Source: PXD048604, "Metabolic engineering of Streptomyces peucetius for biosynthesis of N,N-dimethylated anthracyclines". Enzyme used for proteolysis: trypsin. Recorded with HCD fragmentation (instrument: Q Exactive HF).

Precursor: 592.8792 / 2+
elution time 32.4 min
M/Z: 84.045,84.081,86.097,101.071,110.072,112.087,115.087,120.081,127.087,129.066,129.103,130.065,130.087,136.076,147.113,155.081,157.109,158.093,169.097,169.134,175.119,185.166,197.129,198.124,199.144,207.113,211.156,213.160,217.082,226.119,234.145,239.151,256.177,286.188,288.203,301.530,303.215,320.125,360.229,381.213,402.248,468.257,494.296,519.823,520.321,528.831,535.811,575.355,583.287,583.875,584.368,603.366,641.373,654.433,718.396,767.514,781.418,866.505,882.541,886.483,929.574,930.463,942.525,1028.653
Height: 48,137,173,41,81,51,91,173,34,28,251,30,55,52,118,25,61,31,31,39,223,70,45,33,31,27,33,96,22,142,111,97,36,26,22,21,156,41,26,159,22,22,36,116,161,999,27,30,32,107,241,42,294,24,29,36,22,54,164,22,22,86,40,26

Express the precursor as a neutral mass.
Result 1183.744 Da; calc: (m/z − 1.00728) × 2.

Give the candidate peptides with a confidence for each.
1) RVVLSVLDRK (confidence 0.99)

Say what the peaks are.
mz,ion
84.081,imm(K-NH3)
86.097,imm(L/I)
112.087,imm(R-NH3)
129.103,y(1)-H2O
130.087,y(1)-NH3
147.113,y(1)
239.151,b(2)-NH3
256.177,b(2)
286.188,y(2)-NH3
303.215,y(2)
519.823,b(9)^2
583.875,p-H2O^2
584.368,p-NH3^2
654.433,b(6)
767.514,b(7)
882.541,b(8)
929.574,y(8)
1028.653,y(9)
Likely interfering peptide: VRPDDVVMVR [z=2] - y(1) 175.119, b(4) 468.257, b(5) 583.287, y(5) 603.366, y(6) 718.396, b(7) 781.418